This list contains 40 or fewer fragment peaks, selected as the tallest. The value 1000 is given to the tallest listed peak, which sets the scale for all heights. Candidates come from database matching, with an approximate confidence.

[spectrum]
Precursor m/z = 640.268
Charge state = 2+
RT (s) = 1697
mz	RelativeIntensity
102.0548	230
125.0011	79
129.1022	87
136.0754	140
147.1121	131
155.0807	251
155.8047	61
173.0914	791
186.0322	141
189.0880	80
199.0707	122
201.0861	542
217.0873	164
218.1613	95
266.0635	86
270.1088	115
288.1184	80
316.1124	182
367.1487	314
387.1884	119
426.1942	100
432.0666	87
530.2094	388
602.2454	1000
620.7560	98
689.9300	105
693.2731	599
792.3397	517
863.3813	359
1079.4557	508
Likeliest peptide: AEDTAVYYC(mmts)AK
Match confidence: 0.99
Elemental formula: C55H82N12O19S2
Calculated mass: 1278.5261 Da
Intensity explained: 66%
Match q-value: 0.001
Neutral mass: 1278.521 Da
Order not shown by the fragments: A1-E2, C9-A10
Fragment annotation:
173.0914	a2
693.2731	y5
201.0861	b2
792.3397	y6
1079.4557	y9
530.2094	y4
863.3813	y7
367.1487	y3
102.0548	imm(E)
316.1124	b3
136.0754	imm(Y)
147.1121	y1
387.1884	internal DTAV
129.1022	y1-H2O
288.1184	a3

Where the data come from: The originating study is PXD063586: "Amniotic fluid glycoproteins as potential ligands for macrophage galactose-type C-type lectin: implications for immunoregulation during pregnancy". Sampled organism(s): Homo sapiens. Recorded for this sample: material: amniotic fluid. Digestion protease: trypsin. Measurements were performed with Orbitrap Exploris 480 as the instrument.